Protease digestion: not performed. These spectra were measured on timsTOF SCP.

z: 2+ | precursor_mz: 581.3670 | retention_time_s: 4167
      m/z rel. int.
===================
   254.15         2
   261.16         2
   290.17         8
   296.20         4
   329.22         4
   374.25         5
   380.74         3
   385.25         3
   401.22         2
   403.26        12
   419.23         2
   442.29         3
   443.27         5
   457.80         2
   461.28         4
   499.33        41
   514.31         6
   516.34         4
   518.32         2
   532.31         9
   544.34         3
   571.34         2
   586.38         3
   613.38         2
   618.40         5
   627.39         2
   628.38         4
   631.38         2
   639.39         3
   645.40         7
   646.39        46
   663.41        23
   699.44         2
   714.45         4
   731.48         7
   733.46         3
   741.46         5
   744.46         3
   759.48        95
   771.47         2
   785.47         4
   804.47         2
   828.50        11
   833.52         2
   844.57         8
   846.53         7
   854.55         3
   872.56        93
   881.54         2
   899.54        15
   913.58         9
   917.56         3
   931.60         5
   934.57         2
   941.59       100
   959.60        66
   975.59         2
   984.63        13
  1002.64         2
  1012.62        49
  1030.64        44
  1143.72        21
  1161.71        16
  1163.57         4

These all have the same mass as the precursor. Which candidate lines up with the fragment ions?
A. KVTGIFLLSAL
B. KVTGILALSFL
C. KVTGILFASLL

The answer is A. How many b and y ions match? 13 for A, 7 for B and 9 for C.

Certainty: very high
Assigned peaks:
ion	m/z
int. IF	261.16
y3	290.17
b3	329.22
int. IFL	374.25
y4-H2O	385.25
y4	403.26
int. TGIF	419.23
int. FLLS	461.28
b5	499.33
y5	516.34
a6	618.40
b6-H2O	628.38
y6-H2O	645.40
b6	646.39
y6	663.41
a7	731.48
b7-H2O	741.46
b7	759.48
y8	833.52
a8	844.57
b8-H2O	854.55
b8	872.56
a9	931.60
y9	934.57
b9-H2O	941.59
b9	959.60
a10	1002.64
b10-H2O	1012.62
b10	1030.64